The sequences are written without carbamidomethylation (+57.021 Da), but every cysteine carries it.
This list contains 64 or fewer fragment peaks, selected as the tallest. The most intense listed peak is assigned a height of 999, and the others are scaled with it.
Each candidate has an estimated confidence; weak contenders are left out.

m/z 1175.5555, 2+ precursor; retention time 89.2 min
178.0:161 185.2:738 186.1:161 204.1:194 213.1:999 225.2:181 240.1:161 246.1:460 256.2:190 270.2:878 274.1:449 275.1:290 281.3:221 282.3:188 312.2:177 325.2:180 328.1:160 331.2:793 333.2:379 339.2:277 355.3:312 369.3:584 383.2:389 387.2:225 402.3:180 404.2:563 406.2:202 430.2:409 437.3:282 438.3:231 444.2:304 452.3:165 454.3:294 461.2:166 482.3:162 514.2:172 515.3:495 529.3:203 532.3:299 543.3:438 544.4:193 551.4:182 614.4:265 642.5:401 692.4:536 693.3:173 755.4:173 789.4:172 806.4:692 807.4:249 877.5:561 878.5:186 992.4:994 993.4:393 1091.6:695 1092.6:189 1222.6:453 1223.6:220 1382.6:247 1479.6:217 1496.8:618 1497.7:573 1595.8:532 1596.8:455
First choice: VLVGLCIVNCMVDANCQAGEK [99%]
Calculated monoisotopic mass: 2349.0949 Da | Precursor mass error: +0.6 ppm | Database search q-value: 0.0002
Fragment assignments: 185.2: a2; 213.1: b2; 312.2: b3; 333.2: y3; 369.3: b4; 387.2: y4-NH3; 404.2: y4; 482.3: b5; 515.3: y5-NH3; 532.3: y5; 614.4: a6; 642.5: b6; 692.4: y6; 693.3: y6 isotope; 755.4: b7; 789.4: y7-NH3 or y14-H2O++; 806.4: y7; 807.4: y7 isotope; 877.5: y8; 878.5: y8 isotope; 992.4: y9; 993.4: y9 isotope; 1091.6: y10; 1092.6: y10 isotope; 1222.6: y11; 1223.6: y11 isotope; 1382.6: y12; 1479.6: y13-NH3; 1496.8: y13; 1497.7: y13 isotope; 1595.8: y14; 1596.8: y14 isotope

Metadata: Enzyme used for proteolysis: trypsin. Fragmentation was done with HCD. Fragment m/z values are accurate only to about 0.5.